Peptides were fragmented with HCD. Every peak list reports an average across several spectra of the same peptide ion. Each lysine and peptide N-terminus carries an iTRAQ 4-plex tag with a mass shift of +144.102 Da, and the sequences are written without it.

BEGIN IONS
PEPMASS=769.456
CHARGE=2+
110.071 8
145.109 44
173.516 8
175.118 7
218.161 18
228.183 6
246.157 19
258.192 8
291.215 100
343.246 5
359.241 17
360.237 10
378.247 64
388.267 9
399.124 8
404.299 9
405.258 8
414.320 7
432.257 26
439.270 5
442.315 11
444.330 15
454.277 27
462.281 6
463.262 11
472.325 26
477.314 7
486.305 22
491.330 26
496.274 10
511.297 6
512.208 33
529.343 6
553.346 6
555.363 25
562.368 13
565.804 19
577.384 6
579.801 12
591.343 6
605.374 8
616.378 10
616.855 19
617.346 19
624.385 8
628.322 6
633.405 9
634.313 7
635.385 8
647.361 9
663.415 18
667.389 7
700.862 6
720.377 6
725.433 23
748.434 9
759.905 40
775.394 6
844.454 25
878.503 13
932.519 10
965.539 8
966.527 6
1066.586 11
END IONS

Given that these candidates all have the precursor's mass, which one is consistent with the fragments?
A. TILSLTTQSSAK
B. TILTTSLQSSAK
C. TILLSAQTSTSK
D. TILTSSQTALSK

Best fit: D
Matched ions (b and y): 5 for A, 6 for B, 7 for C and 11 for D.

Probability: 0.99
Peaks accounted for:
y1 291.215
y2 378.247
cleaved tag 145.109
y3 491.330
b3 472.325
b4-H2O 555.363
b1 246.157
a1 218.161
y5 663.415
b2 359.241
a3 444.330
y4 562.368
y7 878.503
y9 1066.586
y2-H2O 360.237
y8 965.539
y8 13C 966.527